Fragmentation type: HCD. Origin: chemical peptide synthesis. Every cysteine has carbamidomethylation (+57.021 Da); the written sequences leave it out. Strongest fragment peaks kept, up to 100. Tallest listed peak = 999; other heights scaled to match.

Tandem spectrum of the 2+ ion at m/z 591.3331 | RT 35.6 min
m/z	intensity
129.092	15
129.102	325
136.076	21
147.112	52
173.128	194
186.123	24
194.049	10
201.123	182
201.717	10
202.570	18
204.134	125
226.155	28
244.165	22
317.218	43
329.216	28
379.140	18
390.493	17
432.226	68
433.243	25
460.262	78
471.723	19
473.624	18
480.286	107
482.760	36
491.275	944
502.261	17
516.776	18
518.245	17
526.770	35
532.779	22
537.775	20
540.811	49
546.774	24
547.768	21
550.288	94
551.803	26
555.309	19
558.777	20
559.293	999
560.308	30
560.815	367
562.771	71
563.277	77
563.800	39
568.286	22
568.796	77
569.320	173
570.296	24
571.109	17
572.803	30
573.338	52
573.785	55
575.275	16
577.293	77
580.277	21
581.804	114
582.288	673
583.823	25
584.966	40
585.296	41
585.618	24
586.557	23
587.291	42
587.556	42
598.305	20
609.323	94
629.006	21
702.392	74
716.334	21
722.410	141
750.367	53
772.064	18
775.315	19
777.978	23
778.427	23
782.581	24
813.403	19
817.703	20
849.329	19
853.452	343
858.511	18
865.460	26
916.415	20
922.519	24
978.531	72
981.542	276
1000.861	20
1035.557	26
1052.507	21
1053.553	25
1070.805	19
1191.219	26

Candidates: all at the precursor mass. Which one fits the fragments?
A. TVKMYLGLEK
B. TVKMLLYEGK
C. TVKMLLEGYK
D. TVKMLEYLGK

Option D.

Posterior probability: 99%
Ion assignments: 129.102 y1-H2O, 136.076 imm Y, 147.112 y1, 173.128 a2, 186.123 y2-H2O, 201.123 b2, 204.134 y2, 317.218 y3, 329.216 b3, 460.262 b4, 480.286 y4, 482.760 y8-NH3^2, 491.275 y8^2, 540.811 y9^2, 573.338 b5, 609.323 y5, 702.392 b6, 722.410 y6, 853.452 y7, 865.460 b7, 978.531 b8, 981.542 y8, 1035.557 b9